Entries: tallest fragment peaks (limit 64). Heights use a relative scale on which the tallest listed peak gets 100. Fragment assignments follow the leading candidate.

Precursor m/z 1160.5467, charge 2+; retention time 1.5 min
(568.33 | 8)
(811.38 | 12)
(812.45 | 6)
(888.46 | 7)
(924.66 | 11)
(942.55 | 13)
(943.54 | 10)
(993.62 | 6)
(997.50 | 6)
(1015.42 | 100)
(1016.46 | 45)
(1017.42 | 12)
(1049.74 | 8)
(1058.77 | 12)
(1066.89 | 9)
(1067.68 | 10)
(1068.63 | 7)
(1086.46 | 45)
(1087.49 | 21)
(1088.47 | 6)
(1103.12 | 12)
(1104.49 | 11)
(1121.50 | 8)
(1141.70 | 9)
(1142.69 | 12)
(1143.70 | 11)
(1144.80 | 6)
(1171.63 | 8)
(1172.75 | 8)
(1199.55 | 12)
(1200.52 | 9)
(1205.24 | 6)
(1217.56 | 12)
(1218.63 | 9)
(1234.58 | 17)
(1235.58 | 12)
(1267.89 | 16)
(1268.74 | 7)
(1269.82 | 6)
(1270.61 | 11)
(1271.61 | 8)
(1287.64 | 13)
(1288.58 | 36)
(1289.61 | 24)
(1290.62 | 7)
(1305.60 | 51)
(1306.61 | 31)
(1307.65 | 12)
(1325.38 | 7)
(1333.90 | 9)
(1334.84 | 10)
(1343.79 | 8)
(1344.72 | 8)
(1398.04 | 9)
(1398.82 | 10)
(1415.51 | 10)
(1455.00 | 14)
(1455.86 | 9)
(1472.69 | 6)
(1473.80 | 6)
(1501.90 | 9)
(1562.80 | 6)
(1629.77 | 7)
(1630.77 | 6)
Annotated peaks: 1015.42 [y(9)], 1086.46 [y(10) +A], 1199.55 [y(11) +L], 1415.51 [y(13) +SE], 1562.80 [y(14) +F], 1121.50 [b(9)], 1234.58 [b(10) +L], 1305.60 [b(11) +A], 1630.77 [b(14) +PVE], 997.50 [y(9)-H2O], 888.46 [b(7)-NH3], 1104.49 [b(9)-NH3], 1217.56 [b(10)-NH3], 1287.64 [b(11)-H2O], 1288.58 [b(11)-NH3], 1473.80 [a(13)], 1016.46 [y(9) isotope], 1087.49 [y(10) isotope], 1200.52 [y(11) isotope], 1218.63 [b(10)-NH3 isotope], 1235.58 [b(10) isotope], 1289.61 [b(11)-NH3 isotope], 1306.61 [b(11) isotope]
What it could be:
1) QKLDSWFSELAPVEEIQDGE	probable
Modifications: none | Molecular formula: C103H154N24O37 | Calculated monoisotopic mass: 2319.0907 Da | Mass error: -5.1 ppm | Share of listed intensity explained: 57% | Observed mass: 2319.079 Da

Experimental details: The protease used was trypsin. Spectra from LTQ Orbitrap Velos. Expect fragment mass errors of up to 0.5 m/z.